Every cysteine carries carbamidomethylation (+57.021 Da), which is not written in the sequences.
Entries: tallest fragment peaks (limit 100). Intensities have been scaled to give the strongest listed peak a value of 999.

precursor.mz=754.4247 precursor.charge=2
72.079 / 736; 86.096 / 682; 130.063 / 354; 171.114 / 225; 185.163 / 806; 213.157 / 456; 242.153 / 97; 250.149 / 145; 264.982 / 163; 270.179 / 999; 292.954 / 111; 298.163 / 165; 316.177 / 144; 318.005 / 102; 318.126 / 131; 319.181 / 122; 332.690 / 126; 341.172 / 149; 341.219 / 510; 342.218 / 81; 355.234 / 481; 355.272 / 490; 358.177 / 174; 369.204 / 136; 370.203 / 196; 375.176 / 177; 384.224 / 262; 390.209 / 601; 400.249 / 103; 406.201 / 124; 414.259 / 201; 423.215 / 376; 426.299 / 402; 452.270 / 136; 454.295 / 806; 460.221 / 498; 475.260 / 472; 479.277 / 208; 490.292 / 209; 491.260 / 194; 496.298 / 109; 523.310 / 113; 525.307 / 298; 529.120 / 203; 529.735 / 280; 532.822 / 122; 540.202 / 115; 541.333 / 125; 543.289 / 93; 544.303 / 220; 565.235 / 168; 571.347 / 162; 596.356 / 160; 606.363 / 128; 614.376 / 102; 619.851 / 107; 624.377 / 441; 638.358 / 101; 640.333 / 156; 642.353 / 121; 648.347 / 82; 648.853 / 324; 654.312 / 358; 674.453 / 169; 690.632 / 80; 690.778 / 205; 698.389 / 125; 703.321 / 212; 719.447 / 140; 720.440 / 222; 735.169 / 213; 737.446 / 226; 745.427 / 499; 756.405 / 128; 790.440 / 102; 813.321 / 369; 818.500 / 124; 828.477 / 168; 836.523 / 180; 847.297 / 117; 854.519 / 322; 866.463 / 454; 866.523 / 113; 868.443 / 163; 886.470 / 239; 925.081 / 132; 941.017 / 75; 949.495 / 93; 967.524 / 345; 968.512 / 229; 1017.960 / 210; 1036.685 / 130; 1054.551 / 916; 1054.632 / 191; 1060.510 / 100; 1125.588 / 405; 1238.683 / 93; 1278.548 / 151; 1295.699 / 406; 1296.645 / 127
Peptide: LVGLASTIVYTAGSR
Estimated confidence: almost certain, 99%
PTMs: none
Chemical formula: C67H114N18O21
Calculated monoisotopic mass: 1506.8406 Da
Precursor mass error: -3.8 ppm
Intensity explained: 47%
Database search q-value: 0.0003
Precursor neutral mass: 1506.835 Da
Fragment ions: 72.079 imm(V); 86.096 imm(L/I); 171.114 int(GL); 185.163 a2; 213.157 b2; 270.179 b3; 341.219 int(VGLA); 390.209 y4; 454.295 b5; 475.260 y9-H2O(2+); 491.260 y5; 541.333 b6; 619.851 y12(2+); 624.377 b7-H2O; 648.347 y13(2+); 654.312 y6; 737.446 b8-H2O; 745.427 parent-H2O(2+); 836.523 b9-H2O; 854.519 b9; 866.463 y8; 949.495 y9-H2O; 967.524 y9; 1054.551 y10; 1125.588 y11; 1238.683 y12; 1295.699 y13

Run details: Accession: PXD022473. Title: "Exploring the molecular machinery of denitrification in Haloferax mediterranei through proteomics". The sample material stems from Haloferax mediterranei ATCC 33500. The sample: strain: R-4 (ATCC 33500); material: membrane fraction (detergent micelles); genotype: wild type; treatment: anaerobic with 50 mM nitrate (denitrifying); time: 6 days anaerobic incubation; medium: 20% salt water with 0.5% yeast extract; extract: Triton X-100 solubilised membrane proteins; method: reversed-phase peptide LC, positive ESI QTOF, Auto MS/MS. Cleavage enzyme: trypsin. These are CID spectra.